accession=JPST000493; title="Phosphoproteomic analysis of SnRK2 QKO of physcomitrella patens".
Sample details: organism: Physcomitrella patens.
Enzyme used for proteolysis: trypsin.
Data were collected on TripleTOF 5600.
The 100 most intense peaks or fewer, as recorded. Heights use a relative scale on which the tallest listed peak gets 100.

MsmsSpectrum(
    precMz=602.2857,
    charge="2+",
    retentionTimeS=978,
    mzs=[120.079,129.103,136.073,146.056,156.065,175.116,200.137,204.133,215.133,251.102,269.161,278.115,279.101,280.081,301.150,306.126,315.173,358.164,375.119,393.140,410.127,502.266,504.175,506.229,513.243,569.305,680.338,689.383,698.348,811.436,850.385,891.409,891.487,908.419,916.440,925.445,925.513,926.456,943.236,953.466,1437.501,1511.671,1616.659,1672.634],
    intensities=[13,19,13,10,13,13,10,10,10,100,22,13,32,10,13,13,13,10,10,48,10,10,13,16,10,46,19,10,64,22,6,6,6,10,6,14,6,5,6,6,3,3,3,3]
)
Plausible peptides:
1) DYNIEGGSVLH	almost certain, 99%
Elemental formula: C52H78N14O19
Monoisotopic mass: 1202.5568 Da
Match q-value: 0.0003
Order taken from the database: D1-Y2, G6-V9, L10-H11
Assigned peaks:
251.102,a2
269.161,y2
278.115,int YN
279.101,b2
301.150,int GGSV
393.140,b3
506.229,b4
569.305,y6
680.338,y7-18
698.348,y7
811.436,y8